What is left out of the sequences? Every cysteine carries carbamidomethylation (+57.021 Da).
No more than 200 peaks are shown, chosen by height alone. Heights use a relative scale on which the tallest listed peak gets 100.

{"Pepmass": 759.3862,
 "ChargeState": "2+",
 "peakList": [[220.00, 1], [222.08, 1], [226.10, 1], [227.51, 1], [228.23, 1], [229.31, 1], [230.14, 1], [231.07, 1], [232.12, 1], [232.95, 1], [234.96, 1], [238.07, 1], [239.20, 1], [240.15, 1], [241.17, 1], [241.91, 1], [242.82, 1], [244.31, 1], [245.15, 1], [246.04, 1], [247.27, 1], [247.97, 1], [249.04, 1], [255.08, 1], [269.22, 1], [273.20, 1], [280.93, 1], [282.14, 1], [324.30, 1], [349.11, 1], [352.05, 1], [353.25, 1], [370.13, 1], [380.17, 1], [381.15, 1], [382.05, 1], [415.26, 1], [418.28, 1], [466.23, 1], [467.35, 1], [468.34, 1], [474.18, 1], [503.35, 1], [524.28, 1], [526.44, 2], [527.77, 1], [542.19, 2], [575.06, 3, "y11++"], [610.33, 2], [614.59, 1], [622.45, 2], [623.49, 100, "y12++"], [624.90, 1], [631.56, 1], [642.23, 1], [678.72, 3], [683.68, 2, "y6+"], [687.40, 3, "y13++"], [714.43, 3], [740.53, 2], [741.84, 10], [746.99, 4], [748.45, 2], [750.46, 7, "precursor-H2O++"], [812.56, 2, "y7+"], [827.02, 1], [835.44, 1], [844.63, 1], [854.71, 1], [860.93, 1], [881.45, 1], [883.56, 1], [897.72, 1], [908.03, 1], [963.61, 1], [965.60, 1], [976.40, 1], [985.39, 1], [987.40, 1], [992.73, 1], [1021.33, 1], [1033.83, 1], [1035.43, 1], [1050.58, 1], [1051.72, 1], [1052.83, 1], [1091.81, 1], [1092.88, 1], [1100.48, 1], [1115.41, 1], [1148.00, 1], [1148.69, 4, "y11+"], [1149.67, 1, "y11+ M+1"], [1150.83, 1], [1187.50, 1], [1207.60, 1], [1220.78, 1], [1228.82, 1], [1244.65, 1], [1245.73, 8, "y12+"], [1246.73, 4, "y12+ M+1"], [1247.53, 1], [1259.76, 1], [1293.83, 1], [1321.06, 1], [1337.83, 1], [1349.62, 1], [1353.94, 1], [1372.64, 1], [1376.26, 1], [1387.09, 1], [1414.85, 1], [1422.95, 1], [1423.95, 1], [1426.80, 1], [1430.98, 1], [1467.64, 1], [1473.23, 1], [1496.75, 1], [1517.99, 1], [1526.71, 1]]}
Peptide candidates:
  GSQPPPAAESQSSLR[+6.0201] - 0.99
Mods: a heavy SILAC label on R15
Theoretical neutral mass: 1516.7577 Da
Intensity explained: 69%
Cleavages seen: 5 of 14
Source protein: Band 4.1-like protein 2 (EPB41L2, O43491)
Residues: 46-60
Order not fixed by the main ion series: G1-S2, P5-A8, S10-R15

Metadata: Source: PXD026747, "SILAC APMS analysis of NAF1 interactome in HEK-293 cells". Organism of origin: Homo sapiens. Conditions of this sample: strain: Flp-In T-REx 293; material: cells; time: 3 h induction. Proteins were cut into peptides with trypsin. Mass spectrometer: LTQ Orbitrap Elite. Expect fragment mass errors of up to 0.5 m/z.